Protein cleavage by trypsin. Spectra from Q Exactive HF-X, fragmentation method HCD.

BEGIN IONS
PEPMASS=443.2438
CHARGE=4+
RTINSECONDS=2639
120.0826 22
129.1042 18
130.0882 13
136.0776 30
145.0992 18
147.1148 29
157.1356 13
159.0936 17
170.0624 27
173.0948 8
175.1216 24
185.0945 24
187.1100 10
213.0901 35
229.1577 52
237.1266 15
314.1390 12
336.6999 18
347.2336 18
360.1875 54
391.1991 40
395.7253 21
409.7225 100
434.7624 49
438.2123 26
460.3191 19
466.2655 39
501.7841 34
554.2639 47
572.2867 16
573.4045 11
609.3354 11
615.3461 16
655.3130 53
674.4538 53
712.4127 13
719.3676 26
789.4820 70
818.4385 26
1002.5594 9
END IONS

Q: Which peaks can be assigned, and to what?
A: imm Y 136.0776; y1 175.1216; int. PD-28 185.0945; b3-18^2 187.1100; int. PD 213.0901; b6^2 360.1875; y3 391.1991; b7^2 409.7225; b8^2 466.2655; b9^2 501.7841; y4 554.2639; y5 655.3130; b6 719.3676; b7 818.4385; b9 1002.5594

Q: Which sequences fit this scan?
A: HRPDVNVLAITYSER
Assignment confidence: very strong
Competing matches: none

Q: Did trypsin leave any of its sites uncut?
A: No, none.

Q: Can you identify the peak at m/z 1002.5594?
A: The ion b9 gives the peak at m/z 1002.5594; it corresponds to the first 9 residues (HRPDVNVLA), charge 1+.

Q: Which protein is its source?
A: Pyruvate kinase (pyk, A0AB35G0F5, Leuconostoc gelidum), residues 392 to 406.

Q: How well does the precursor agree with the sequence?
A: We calculate m/z 443.2378, so the error is +13.6 ppm.